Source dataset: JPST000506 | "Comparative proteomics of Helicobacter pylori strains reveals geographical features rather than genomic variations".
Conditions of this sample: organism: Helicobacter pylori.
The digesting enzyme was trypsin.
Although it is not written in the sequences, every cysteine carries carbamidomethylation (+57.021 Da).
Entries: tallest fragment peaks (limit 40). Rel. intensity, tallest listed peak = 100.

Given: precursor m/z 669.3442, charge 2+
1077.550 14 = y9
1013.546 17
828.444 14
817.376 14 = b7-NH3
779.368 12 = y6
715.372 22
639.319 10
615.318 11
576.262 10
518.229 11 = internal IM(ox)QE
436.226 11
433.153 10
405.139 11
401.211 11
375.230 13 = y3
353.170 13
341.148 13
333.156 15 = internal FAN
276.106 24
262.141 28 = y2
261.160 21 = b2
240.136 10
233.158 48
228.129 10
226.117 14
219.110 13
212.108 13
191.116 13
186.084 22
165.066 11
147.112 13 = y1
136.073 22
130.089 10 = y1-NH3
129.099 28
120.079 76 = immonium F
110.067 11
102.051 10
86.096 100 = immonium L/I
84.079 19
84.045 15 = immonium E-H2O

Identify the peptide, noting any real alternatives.
IFANIM(ox)QEIDK
Estimated confidence: 0.99
Close rivals: none close

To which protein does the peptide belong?
Neuraminyllactose-binding hemagglutinin (hpaA, Q48261, Helicobacter pylori), residues 227 to 237 (other genes whose proteins hold it: 20).

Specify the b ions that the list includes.
b2.

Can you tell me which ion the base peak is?
It is immonium L/I at m/z 86.096: the immonium ion of leucine or isoleucine.

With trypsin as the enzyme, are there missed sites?
No site was missed.